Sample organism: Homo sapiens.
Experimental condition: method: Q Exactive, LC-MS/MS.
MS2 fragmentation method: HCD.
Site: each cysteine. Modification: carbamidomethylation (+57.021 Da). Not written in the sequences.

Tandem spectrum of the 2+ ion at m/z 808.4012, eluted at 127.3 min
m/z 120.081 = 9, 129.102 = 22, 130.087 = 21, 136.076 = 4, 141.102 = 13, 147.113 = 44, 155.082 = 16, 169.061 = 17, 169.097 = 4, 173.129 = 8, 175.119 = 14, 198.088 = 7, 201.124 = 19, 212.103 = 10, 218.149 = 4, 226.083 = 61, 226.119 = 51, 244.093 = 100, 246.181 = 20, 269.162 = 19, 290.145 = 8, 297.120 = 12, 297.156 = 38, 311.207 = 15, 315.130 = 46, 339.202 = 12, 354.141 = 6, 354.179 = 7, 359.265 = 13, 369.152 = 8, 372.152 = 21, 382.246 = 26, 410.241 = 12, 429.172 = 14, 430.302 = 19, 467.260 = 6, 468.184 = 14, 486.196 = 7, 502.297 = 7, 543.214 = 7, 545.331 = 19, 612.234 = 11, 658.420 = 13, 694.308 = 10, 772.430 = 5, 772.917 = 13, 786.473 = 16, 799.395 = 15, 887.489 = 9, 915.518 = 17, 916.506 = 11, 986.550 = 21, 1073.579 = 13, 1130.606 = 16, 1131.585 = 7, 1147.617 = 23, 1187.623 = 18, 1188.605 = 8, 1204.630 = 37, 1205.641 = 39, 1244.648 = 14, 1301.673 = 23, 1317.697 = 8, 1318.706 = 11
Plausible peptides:
  [+42.0106]-GSGAGGGGSAEQLDALVK, firm
Elemental formula: C66H110N20O27 | Calculated mass: 1614.7849 Da | Error: +1.8 ppm | Matched intensity: 56% | Bonds covered: 15 of 17 | From protein: Glutaredoxin-related protein 5, mitochondrial (GLRX5, Q86SX6) | Organism: Homo sapiens | Neutral mass: 1614.788 Da | Order not shown by the fragments: G1-G3
Peak identities:
244.09	b3
226.08	b3-H2O
315.13	b4
147.11	y1
1301.67	y14
129.10	y1-H2O
986.55	y9
372.15	b5
130.09	y1-NH3
246.18	y2
430.30	y4
545.33	y5
1187.62	y12
169.06	b2-H2O
915.52	y8
786.47	y7
1130.61	y11
799.40	p-H2O^2
468.18	b7-H2O
1244.65	y13
429.17	b6
359.27	y3
1073.58	y10
658.42	y6
297.12	b4-H2O
612.23	b9-H2O
543.21	b8
486.20	b7
354.14	b5-H2O